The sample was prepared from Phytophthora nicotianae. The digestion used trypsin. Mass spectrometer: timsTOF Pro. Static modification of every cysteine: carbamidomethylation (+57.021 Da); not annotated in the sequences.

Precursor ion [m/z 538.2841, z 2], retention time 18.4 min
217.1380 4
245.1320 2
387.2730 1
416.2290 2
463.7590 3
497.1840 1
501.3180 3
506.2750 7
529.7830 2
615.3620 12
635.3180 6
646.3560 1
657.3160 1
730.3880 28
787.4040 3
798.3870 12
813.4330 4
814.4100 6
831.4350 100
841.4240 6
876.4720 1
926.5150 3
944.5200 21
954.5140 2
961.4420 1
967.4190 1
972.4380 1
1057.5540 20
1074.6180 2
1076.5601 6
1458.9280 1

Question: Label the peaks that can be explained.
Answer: {"217.1380": "a2", "245.1320": "b2", "387.2730": "y3", "463.7590": "y8-H2O++", "501.3180": "y4", "615.3620": "y5", "730.3880": "y6", "814.4100": "y7-NH3", "831.4350": "y7", "926.5150": "y8-H2O", "944.5200": "y8"}

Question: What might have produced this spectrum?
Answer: MLTDNNLVR [99%]

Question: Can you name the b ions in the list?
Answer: b2.

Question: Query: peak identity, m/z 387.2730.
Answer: m/z 387.2730 is labelled y3, which refers to the last 3 residues (LVR), charge 1+.